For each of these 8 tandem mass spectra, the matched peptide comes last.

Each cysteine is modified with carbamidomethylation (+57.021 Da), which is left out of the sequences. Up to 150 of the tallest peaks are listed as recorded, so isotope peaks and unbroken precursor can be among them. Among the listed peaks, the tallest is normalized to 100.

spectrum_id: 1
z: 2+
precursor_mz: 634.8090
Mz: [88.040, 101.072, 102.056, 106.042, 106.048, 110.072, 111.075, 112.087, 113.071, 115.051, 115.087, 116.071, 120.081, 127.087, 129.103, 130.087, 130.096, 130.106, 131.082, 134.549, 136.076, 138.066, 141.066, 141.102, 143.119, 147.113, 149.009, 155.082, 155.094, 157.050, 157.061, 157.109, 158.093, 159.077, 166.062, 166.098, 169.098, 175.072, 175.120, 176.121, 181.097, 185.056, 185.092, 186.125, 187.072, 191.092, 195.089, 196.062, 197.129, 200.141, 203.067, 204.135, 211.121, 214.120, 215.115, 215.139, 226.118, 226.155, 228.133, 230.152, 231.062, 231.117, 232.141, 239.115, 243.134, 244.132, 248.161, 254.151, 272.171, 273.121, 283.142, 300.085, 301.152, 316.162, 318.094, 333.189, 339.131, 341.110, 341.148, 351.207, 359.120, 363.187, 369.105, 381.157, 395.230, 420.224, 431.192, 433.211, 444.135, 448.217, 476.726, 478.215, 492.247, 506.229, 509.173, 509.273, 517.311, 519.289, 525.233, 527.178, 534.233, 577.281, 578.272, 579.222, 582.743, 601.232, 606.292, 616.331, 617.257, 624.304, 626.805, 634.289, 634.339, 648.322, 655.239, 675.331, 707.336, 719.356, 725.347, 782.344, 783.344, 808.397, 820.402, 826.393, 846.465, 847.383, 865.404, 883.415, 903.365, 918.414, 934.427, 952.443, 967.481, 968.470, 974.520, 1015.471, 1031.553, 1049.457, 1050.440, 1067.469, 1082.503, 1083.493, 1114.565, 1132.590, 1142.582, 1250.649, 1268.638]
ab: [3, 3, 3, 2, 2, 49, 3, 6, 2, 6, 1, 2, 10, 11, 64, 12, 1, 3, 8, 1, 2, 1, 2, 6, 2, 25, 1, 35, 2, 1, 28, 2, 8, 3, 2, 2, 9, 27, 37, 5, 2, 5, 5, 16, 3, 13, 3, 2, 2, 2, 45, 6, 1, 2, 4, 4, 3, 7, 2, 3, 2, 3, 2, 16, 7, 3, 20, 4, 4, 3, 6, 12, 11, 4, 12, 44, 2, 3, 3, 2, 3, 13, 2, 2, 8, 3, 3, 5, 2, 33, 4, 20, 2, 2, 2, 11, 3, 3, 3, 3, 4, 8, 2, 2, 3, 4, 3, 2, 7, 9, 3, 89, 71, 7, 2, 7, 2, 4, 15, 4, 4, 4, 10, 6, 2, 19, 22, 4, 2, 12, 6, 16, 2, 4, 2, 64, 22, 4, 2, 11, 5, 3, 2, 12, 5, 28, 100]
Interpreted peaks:
147.113,y1+
675.331,y7+
847.383,y9+
918.414,y10+
1015.471,y11+
606.292,y13++
155.082,b2+
254.151,b3+
351.207,b4+
129.103,y1-H2O+
130.087,y1-NH3+
333.189,b4-H2O+
127.087,a2+
226.155,a3+
226.118,internal PAG
341.148,internal PAGD
359.120,internal GDGE
88.040,immonium D
102.056,immonium E
130.106,y1-H2O+ isotope
What it could be:
1) GPVPAGDGETSGPK	very strong, 99%
Formula: C53H85N15O21
Monoisotopic mass: 1267.6044 Da
Error: -0.8 ppm
Bond coverage: 7 of 13
Protein: Heme A synthase (ctaA, A0ABY3Z966)
Organism: Streptomyces rimosus
Order taken from the database: G6-D7, G8-P13

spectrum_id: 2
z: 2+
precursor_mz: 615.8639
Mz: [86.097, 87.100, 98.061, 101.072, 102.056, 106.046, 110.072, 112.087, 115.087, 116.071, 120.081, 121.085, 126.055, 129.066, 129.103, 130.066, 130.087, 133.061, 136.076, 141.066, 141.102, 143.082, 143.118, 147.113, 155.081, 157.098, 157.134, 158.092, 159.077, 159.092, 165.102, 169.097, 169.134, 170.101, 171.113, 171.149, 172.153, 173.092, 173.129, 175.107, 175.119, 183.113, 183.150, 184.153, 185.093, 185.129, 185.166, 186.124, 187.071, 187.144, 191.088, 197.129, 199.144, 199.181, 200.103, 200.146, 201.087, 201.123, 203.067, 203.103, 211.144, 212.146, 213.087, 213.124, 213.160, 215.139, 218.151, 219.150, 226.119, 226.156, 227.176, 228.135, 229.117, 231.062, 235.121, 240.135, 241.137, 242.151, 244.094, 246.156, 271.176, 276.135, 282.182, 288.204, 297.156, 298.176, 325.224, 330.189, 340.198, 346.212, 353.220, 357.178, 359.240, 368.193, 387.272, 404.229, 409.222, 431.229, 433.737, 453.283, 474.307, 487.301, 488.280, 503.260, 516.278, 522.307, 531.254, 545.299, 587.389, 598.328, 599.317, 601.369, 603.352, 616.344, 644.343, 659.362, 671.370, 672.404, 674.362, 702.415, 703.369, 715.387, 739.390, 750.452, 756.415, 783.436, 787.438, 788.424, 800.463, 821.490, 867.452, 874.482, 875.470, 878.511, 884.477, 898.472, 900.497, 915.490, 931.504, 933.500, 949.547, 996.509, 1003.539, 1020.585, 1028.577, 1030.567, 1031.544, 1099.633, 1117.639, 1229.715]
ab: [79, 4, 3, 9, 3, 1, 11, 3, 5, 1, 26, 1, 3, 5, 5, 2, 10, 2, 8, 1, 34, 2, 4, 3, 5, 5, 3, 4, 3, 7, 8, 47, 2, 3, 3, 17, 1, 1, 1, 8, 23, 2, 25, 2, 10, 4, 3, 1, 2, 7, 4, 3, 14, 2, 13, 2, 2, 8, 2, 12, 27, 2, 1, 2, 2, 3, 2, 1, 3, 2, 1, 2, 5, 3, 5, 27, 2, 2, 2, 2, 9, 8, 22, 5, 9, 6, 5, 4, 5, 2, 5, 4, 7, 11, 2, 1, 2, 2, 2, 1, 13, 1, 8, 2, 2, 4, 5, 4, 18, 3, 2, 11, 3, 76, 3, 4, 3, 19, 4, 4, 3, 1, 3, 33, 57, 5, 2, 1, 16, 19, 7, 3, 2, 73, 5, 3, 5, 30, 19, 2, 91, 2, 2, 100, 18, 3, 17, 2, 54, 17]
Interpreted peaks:
175.119,y1+
288.204,y2+
387.272,y3+
474.307,y4+
587.389,y5+
750.452,y6+
821.490,y7+
878.511,y8+
949.547,y9+
1020.585,y10+
1117.639,y11+
211.144,b2+
282.182,b3+
353.220,b4+
644.343,b7+
158.092,y1-NH3+
271.176,y2-NH3+
1099.633,y11-H2O+
183.150,a2+
325.224,a4+
616.344,a7+
101.072,internal AG-CO
115.087,internal AA-CO
129.066,internal AG
141.102,internal PA-CO
143.082,internal AA
169.097,internal PA
173.129,internal LS-CO
183.113,internal LS-H2O
185.166,internal VL-CO
200.103,internal AAG
201.123,internal LS
213.160,internal VL
240.135,internal PAA
297.156,internal PAAG
368.193,internal PAAGA
531.254,internal PAAGAY
86.097,immonium L/I
112.087,immonium R-NH3
136.076,immonium Y
87.100,immonium L/I isotope
170.101,internal PA isotope
184.153,a2+ isotope
212.146,b2+ isotope
241.137,internal PAA isotope
What it could be:
1) LPAAGAYLSVLR	very strong, 99%
Formula: C57H95N15O15
Monoisotopic mass: 1229.7132 Da
Error: +0.0 ppm
Bond coverage: 11 of 11
Protein: Serine-protein kinase RsbW (rsbW1, A0ABY3YYJ6)
Organism: Streptomyces rimosus
Order taken from the database: none

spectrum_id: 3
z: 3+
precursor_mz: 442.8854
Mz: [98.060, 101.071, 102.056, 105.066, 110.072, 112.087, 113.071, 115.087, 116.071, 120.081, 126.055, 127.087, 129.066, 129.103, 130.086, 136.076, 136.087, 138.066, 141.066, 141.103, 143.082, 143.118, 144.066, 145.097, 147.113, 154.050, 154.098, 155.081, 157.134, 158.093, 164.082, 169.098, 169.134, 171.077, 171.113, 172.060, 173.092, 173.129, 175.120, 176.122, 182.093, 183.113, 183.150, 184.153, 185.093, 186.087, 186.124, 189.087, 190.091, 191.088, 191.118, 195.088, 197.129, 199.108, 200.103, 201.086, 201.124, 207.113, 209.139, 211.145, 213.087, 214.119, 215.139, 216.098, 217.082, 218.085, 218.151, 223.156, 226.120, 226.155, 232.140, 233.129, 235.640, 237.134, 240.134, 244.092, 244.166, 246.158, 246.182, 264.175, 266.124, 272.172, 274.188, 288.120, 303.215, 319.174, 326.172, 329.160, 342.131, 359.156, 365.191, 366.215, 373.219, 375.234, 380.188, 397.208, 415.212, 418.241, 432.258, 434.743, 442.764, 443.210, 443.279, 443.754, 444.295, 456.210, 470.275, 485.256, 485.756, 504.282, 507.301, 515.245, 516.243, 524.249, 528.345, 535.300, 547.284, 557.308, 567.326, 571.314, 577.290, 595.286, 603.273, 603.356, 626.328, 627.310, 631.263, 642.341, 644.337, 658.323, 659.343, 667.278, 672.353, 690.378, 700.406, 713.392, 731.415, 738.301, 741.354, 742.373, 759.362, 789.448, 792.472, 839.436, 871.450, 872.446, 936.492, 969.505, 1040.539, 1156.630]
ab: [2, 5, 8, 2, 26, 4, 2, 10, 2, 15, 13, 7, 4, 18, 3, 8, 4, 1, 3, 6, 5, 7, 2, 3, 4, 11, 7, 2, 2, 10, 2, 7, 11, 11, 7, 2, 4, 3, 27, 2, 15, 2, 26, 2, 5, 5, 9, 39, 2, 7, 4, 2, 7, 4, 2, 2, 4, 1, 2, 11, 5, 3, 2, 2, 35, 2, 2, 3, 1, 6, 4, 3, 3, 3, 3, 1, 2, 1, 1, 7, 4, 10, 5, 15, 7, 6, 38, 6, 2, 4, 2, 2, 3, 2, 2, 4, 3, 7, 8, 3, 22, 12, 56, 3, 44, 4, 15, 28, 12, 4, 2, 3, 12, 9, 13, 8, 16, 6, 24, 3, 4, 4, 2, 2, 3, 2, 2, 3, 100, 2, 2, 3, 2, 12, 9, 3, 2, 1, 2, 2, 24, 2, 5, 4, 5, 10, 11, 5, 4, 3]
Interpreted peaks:
175.120,y1+
232.140,y2+
319.174,y3+
432.258,y4+
547.284,y5+
524.249,b5+
595.286,b6+
158.093,y1-NH3+
658.323,y6-NH3+
223.156,a2+
101.071,immonium Q
110.072,immonium H
112.087,immonium R-NH3
176.122,y1+ isotope
What it could be:
1) HLTDGAGQDLSGR	strong, 90%
Formula: C53H87N19O21
Monoisotopic mass: 1325.6324 Da
Error: +1.5 ppm
Bond coverage: 7 of 12
Protein: Aspartate carbamoyltransferase (pyrB, A0ABY3ZA94)
Organism: Streptomyces rimosus
Order taken from the database: H1-G5, G7-Q8

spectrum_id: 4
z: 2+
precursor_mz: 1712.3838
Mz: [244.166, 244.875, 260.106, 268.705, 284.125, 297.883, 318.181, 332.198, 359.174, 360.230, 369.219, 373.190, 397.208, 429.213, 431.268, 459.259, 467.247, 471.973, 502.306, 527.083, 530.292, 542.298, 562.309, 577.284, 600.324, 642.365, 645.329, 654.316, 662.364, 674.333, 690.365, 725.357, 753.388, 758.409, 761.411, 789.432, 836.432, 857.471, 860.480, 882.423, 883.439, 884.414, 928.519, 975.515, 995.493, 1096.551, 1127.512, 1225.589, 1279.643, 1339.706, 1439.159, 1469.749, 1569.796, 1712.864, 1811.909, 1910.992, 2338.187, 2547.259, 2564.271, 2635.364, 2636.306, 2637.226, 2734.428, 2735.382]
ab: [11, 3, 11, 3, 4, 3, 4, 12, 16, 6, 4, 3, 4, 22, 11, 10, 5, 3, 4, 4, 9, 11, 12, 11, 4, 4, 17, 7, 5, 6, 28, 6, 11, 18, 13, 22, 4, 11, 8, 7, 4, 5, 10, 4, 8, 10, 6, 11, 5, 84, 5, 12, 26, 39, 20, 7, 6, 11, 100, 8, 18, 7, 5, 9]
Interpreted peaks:
244.166,y2+
459.259,y5+
530.292,y6+
645.329,y7+
758.409,y8+
857.471,y9+
928.519,y10+
1339.706,y13+
1569.796,y15+
1811.909,y17+
1910.992,y18+
2338.187,y22+
2564.271,y24+
2635.364,y25+
2734.428,y26+
260.106,b2+
359.174,b3+
577.284,b5+
690.365,b6+
789.432,b7+
860.480,b8+
1225.589,y23-NH3++
2547.259,y24-NH3+
284.125,internal PEG
318.181,internal VAF
332.198,internal AFL
360.230,internal FLV
397.208,internal VAPE
431.268,internal VAFL
What it could be:
1) MQVAFLVAPEGIEQVELTEPWQAVIDAGGTPK	very strong, 99%
Formula: C155H243N37O48S
Monoisotopic mass: 3422.7432 Da
Error: +2.9 ppm
Bond coverage: 18 of 31
Protein: Cysteine protease YraA (yraA1, A0ABY3YVX8)
Organism: Streptomyces rimosus
Order taken from the database: M1-Q2, A4-F5, P9-E10, G11-Q14, E16-L17, T18-E19, P20-Q22, G28-T30, P31-K32

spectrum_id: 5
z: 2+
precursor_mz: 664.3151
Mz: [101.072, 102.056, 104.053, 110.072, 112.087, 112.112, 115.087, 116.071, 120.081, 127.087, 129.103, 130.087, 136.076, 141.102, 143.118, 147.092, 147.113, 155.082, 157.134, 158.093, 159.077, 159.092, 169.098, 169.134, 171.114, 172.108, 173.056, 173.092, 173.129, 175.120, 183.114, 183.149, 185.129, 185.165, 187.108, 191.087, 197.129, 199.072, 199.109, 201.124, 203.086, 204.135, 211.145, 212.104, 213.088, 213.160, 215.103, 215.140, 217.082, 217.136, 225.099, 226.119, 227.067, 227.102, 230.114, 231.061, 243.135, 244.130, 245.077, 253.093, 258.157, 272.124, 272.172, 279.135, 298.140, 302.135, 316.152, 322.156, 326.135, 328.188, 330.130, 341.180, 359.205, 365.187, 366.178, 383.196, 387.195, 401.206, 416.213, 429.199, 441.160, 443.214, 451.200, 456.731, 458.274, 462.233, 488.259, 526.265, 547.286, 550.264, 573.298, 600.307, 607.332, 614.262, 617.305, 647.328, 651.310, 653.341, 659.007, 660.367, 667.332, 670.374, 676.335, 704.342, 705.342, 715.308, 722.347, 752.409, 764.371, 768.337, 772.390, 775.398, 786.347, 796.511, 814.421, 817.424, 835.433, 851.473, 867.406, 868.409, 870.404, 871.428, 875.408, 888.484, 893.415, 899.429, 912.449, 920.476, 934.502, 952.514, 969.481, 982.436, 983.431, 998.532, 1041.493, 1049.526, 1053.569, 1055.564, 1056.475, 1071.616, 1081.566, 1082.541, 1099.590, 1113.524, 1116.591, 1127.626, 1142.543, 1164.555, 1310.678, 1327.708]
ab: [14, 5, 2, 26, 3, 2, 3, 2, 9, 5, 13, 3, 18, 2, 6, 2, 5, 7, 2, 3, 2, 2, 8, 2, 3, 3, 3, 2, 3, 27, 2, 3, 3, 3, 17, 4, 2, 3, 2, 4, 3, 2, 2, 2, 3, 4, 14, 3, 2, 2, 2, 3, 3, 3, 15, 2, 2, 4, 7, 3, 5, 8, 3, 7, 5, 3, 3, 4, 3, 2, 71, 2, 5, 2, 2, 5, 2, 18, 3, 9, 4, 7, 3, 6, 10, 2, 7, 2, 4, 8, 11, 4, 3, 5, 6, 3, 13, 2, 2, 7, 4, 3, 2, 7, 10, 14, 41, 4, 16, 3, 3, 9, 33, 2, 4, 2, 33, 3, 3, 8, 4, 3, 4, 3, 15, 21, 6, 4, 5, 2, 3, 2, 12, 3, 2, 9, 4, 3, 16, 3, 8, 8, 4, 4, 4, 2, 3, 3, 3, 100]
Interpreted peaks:
175.120,y1+
322.156,y2+
451.200,y3+
614.262,y4+
715.308,y5+
786.347,y6+
899.429,y7+
1113.524,y9+
215.103,b2+
330.130,b3+
429.199,b4+
158.093,y1-NH3+
258.157,y2-CH4SO+
550.264,y4-CH4SO+
651.310,y5-CH4SO+
722.347,y6-CH4SO+
768.337,y6-H2O+
835.433,y7-CH4SO+
934.502,y8-CH4SO+
1049.526,y9-CH4SO+
1164.555,y10-CH4SO+
187.108,a2+
302.135,a3+
401.206,a4+
328.188,internal DVI
443.214,internal DDVI
102.056,immonium E
104.053,immonium M
112.087,immonium R-NH3
136.076,immonium Y
What it could be:
1) VDDVIATYEM[+15.9949]R	very strong, 99%
Formula: C56H90N14O21S
Monoisotopic mass: 1326.6126 Da
Error: +2.3 ppm
Bond coverage: 9 of 10
Protein: Translation initiation factor IF-2 (infB, A0ABY3YYQ4)
Organism: Streptomyces rimosus
Order taken from the database: V1-D2

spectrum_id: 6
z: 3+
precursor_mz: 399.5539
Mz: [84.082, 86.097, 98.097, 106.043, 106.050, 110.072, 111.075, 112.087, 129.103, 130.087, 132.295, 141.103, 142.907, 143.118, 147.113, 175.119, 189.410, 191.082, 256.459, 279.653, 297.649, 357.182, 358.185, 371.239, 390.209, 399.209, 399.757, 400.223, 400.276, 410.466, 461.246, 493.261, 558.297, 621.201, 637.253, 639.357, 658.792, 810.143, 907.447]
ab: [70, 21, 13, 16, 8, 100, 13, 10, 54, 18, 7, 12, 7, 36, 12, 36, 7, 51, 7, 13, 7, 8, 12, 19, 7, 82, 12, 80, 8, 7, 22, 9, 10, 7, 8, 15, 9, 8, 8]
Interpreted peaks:
175.119,y1+
390.209,y4+
461.246,y5+
558.297,y6+
279.653,y6++
639.357,b6+
84.082,immonium K-NH3
112.087,immonium R-NH3
What it could be:
1) ADRPAKPAGTGR	strong, 90%
Formula: C49H85N19O16
Monoisotopic mass: 1195.6422 Da
Error: -1.9 ppm
Bond coverage: 4 of 11
Protein: Uncharacterized protein (SRIMR7_15370, A0ABY3Z097)
Organism: Streptomyces rimosus
Order taken from the database: A1-K6, G9-G11

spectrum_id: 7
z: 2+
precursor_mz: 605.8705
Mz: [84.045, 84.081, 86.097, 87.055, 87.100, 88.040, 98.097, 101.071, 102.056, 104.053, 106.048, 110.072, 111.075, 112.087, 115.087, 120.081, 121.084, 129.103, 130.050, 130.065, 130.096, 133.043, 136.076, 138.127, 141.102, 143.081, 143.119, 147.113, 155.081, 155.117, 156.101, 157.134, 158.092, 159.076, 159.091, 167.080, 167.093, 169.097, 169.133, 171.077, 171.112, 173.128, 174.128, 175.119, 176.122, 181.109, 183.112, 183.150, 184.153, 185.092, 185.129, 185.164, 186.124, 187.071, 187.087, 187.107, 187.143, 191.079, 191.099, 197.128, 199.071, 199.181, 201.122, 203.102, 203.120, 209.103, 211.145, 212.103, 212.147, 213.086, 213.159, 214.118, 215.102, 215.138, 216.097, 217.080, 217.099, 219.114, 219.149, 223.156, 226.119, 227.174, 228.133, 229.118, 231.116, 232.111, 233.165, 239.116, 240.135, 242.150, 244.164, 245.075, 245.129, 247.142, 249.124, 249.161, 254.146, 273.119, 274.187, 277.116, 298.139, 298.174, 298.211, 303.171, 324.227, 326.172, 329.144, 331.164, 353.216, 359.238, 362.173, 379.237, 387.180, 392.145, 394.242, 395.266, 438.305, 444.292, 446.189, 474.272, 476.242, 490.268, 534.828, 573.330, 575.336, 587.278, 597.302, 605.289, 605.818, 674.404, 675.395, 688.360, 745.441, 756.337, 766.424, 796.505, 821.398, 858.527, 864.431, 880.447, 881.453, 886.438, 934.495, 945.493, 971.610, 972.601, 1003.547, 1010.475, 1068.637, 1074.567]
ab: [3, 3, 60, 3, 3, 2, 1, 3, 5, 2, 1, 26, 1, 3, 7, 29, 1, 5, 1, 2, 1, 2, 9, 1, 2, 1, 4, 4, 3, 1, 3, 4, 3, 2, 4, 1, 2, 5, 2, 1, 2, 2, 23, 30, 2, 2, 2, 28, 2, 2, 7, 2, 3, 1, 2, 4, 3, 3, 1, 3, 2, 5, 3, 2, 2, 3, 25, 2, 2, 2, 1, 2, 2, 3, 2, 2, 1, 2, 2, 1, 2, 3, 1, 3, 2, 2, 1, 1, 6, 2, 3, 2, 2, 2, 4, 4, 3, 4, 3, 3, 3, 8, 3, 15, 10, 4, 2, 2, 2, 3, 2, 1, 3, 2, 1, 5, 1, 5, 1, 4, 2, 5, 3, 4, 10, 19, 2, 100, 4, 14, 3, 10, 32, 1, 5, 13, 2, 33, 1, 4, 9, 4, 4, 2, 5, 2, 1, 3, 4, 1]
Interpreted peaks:
175.119,y1+
274.187,y2+
444.292,y4+
575.336,y5+
674.404,y6+
745.441,y7+
858.527,y8+
971.610,y9+
534.828,y10++
143.081,b2+
240.135,b3+
353.216,b4+
158.092,y1-NH3+
115.087,a2+
298.211,internal LLA
324.227,internal PLL
395.266,internal APLL
86.097,immonium L/I
104.053,immonium M
112.087,immonium R-NH3
87.100,immonium L/I isotope
176.122,y1+ isotope
What it could be:
1) AAPLLAVMVAVR	very strong, 99%
Formula: C55H99N15O13S
Monoisotopic mass: 1209.7267 Da
Error: -0.2 ppm
Bond coverage: 9 of 11
Protein: Enterobactin exporter EntS (SRIMR7_00920, A0ABY3YRZ5)
Organism: Streptomyces rimosus
Order taken from the database: V9-A10

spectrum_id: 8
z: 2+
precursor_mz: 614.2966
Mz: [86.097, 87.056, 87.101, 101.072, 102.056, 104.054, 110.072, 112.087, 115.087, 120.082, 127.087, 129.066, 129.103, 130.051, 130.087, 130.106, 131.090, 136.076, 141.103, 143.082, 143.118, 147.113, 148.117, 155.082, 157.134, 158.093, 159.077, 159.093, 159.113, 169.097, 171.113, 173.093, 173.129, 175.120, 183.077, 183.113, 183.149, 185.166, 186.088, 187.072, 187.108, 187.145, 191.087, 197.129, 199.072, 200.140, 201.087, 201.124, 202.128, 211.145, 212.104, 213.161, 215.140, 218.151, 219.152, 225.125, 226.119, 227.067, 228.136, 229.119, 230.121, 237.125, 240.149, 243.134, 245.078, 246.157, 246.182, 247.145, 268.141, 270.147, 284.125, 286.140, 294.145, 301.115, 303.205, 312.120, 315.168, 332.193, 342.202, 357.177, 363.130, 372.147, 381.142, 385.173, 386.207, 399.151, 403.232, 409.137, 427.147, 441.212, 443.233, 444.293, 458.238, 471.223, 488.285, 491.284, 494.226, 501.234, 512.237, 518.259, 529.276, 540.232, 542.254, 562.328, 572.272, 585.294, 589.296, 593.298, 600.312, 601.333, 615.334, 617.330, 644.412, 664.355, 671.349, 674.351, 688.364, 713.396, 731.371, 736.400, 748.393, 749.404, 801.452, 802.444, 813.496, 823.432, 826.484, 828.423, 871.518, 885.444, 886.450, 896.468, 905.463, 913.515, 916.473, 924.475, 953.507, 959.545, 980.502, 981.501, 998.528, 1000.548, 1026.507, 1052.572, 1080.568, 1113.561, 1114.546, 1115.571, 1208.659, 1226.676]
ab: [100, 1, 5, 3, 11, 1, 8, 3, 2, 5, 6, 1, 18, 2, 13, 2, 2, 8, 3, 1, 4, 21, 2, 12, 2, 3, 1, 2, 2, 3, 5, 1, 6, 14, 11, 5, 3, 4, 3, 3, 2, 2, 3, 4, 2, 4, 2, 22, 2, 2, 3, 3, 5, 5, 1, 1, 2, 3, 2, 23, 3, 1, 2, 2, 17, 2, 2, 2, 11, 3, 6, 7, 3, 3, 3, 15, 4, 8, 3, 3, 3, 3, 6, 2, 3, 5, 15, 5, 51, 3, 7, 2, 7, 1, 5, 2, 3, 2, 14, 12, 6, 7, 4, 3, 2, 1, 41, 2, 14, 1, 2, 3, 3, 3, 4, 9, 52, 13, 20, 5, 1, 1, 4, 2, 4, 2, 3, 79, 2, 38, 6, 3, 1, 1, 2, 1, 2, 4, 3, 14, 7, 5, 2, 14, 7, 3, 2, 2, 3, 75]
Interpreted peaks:
147.113,y1+
218.151,y2+
332.193,y3+
403.232,y4+
518.259,y5+
589.296,y6+
688.364,y7+
801.452,y8+
916.473,y9+
183.077,b2+
312.120,b3+
427.147,b4+
540.232,b5+
129.103,y1-H2O+
130.087,y1-NH3+
200.140,y2-H2O+
201.124,y2-NH3+
315.168,y3-NH3+
386.207,y4-NH3+
501.234,y5-NH3+
572.272,y6-NH3+
409.137,b4-H2O+
155.082,a2+
284.125,a3+
399.151,a4+
512.237,a5+
143.118,internal VA-CO
158.093,internal AN-CO
159.077,internal AD-CO
171.113,internal VA
173.093,internal AE-CO
185.166,internal IV-CO
186.088,internal AN
187.072,internal AD
201.087,internal AE
213.161,internal IV
227.067,internal ED-H2O
229.119,internal DI
245.078,internal ED
286.140,internal VAD
301.115,internal DAN
357.177,internal VADA
86.097,immonium L/I
87.056,immonium N
101.072,immonium Q
102.056,immonium E
87.101,immonium L/I isotope
130.106,y1-H2O+ isotope
131.090,y1-NH3+ isotope
148.117,y1+ isotope
202.128,y2-NH3+ isotope
219.152,y2+ isotope
230.121,internal DI isotope
What it could be:
1) [-17.0265]-QAEDIVADANAK	very strong, 99%
Formula: C51H82N14O21
Monoisotopic mass: 1226.5779 Da
Error: +0.6 ppm
Bond coverage: 10 of 11
Protein: Chromosome partition protein Smc (smc2, A0ABY3YY89)
Organism: Streptomyces rimosus
Order taken from the database: Q1-A2

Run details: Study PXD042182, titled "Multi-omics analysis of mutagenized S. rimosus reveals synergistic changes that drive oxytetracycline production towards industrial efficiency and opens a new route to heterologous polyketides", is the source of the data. Organism: Streptomyces rimosus subsp. rimosus. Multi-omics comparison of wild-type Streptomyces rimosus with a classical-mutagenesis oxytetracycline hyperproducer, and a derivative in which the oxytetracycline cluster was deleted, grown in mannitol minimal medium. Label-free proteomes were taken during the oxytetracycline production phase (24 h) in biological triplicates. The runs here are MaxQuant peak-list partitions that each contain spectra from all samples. The digest was prepared with trypsin. Acquisition was done on Q Exactive HF. Where isotope peaks gave a fragment's charge, it was converted to its singly charged m/z.